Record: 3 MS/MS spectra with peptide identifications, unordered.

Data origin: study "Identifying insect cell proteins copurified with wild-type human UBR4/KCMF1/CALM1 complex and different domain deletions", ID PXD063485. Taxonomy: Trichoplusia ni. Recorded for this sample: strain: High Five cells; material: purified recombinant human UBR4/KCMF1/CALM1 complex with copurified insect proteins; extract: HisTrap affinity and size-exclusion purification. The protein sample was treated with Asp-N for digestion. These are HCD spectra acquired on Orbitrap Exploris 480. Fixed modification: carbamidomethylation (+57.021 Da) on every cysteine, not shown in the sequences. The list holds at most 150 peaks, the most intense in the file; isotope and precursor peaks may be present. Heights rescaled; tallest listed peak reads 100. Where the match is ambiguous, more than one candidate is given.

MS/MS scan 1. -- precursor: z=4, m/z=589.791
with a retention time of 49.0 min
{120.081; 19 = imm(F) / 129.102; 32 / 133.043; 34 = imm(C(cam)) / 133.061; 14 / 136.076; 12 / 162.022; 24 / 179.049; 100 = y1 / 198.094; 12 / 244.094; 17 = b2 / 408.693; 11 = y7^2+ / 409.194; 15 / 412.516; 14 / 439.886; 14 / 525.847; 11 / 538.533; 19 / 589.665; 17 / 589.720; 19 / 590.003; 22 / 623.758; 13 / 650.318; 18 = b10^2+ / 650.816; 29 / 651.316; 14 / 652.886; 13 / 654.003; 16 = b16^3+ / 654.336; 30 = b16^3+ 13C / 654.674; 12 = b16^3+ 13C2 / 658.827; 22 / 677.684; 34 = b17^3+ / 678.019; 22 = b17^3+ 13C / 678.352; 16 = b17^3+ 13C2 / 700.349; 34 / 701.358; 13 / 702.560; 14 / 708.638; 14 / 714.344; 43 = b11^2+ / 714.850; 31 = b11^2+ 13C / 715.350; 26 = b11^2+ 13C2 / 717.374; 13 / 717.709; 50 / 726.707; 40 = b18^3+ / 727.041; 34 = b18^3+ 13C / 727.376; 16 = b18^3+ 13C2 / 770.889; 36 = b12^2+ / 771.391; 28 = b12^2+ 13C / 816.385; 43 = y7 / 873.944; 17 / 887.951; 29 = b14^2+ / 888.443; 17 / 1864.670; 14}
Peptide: DQIRCIDRNQQIPHKGAFC
Confidence in the match: 90%
Explained intensity: 57%; Cleavages seen: 8 of 18; Taxon: Trichoplusia ni

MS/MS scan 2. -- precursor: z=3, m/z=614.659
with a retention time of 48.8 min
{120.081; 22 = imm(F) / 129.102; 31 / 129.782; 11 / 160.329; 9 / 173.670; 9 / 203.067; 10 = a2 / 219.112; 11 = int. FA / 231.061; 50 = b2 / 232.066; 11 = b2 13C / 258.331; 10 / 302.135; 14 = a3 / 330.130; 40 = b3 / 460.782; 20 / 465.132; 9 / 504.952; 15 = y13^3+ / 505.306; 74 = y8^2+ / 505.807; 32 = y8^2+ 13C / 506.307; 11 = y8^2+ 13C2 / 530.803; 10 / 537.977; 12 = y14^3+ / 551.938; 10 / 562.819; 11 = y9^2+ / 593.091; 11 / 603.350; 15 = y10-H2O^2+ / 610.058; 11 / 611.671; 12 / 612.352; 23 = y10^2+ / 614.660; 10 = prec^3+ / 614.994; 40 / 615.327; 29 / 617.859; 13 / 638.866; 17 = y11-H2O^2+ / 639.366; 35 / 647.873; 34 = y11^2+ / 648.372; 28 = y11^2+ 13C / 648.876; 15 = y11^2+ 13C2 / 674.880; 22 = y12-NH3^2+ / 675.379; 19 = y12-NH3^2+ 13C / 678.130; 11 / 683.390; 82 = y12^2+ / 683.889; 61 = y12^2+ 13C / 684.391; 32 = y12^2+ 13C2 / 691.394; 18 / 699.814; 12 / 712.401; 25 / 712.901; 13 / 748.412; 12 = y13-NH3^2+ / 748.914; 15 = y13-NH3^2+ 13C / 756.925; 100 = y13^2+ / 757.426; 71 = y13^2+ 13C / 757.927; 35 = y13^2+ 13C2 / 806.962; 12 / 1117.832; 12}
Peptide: DDVFAAVDKPREPRRA
Confidence in the match: 90%
Explained intensity: 71%; Cleavages seen: 7 of 15; Taxon: Trichoplusia ni

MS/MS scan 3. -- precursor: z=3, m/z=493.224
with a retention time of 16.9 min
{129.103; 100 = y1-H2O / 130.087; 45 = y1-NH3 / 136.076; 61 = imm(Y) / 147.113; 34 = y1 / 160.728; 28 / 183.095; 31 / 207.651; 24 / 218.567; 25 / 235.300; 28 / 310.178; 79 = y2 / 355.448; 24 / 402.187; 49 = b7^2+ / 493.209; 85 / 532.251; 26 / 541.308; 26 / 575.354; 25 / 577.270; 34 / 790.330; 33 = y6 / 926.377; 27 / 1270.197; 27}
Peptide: DRSNSKDSYDYK
Confidence in the match: 90%
Explained intensity: 49%; Cleavages seen: 4 of 11; Taxon: Trichoplusia ni